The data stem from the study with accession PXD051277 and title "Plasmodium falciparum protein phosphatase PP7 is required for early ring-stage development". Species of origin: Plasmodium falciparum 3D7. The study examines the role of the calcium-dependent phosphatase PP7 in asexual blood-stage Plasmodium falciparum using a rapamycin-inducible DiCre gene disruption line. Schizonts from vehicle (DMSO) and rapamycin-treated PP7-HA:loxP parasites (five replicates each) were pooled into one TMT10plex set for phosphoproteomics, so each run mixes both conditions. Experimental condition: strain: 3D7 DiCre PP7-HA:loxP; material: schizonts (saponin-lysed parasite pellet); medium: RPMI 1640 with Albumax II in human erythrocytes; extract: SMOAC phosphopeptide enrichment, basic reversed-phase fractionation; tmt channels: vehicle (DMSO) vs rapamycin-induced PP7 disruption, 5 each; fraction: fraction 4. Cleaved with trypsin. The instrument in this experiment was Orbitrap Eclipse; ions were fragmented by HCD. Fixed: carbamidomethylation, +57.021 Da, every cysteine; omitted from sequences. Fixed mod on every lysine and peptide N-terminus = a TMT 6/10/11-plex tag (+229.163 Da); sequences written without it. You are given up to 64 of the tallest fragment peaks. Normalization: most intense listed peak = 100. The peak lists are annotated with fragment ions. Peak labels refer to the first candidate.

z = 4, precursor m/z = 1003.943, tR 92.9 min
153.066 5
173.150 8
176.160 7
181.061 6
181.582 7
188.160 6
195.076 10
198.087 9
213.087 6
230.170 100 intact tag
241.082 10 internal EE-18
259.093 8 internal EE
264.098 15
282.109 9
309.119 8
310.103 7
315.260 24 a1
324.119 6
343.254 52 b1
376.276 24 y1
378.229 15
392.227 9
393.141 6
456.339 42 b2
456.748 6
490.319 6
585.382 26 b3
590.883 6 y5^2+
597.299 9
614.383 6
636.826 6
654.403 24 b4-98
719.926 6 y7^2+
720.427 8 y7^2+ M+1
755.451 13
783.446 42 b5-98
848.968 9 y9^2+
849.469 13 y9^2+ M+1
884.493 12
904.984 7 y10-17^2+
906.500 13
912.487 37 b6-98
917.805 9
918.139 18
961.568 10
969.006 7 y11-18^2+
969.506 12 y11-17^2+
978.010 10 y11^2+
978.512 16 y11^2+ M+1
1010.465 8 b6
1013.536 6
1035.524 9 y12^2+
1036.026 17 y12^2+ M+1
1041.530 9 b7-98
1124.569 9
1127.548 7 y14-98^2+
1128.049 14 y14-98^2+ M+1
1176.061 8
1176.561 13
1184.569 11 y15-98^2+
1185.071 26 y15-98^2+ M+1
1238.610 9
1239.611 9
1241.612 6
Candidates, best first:
1) IIES[Phospho]EEET[Phospho]NINS[Phospho]DDEEEEEEYQRKK, high
Mods: phosphorylation on S4, phosphorylation on T8 and phosphorylation on S12
Monoisotopic mass: 4011.7409 Da
Explained intensity: 65%
Bonds covered: 10 of 24
Taxon: Plasmodium falciparum
Neutral mass: 4011.743 Da
Residues whose order the peaks leave open: S4-E6, E7-D13, Y21-K24